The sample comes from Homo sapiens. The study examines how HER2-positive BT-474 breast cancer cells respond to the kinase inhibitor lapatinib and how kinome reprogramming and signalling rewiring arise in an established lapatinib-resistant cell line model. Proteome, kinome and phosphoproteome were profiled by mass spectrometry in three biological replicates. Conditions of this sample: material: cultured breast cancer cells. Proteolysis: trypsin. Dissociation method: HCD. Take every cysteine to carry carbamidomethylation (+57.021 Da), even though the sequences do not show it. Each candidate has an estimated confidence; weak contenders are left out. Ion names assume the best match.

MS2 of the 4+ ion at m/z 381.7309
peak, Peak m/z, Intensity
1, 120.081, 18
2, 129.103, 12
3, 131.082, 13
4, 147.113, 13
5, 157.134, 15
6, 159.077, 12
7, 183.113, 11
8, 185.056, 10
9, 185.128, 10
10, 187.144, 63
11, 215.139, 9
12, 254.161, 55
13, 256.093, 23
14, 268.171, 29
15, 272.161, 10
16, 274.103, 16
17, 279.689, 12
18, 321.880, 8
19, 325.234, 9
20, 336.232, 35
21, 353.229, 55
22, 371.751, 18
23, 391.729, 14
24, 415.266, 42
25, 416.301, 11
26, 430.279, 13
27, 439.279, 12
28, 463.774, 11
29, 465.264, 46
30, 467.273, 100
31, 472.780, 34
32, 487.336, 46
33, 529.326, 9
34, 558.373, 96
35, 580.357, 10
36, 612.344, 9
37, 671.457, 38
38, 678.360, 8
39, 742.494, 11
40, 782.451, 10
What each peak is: 129.10 [y1-H2O], 131.08 [int SA-CO], 147.11 [y1], 157.13 [int AL-CO], 159.08 [int SA], 185.13 [int AL], 254.16 [b2], 256.09 [int DSA-H2O], 272.16 [int SAL], 274.10 [int DSA], 279.69 [y5++], 325.23 [a3], 336.23 [y6++], 353.23 [b3], 371.75 [y7++], 415.27 [y8++], 416.30 [y3], 439.28 [a4], 463.77 [y9-H2O++], 467.27 [b4], 472.78 [y9++], 487.34 [y4], 529.33 [y10++], 558.37 [y5], 580.36 [b5], 671.46 [y6], 678.36 [b6-NH3], 742.49 [y7]
Call: RPVNLDSALAALRK, probability 99%
Elemental formula: C66H118N22O19 | Monoisotopic mass: 1522.8944 Da | Mass error: +0.1 ppm | Matched intensity: 75% | Protein match: Leucine repeat adapter protein 25 (FAM89B, Q8N5H3) | Location: 82-95 | Protein's organism: Homo sapiens | Measured neutral mass: 1522.894 Da | Order not fixed by the main ion series: R1-P2, L12-R13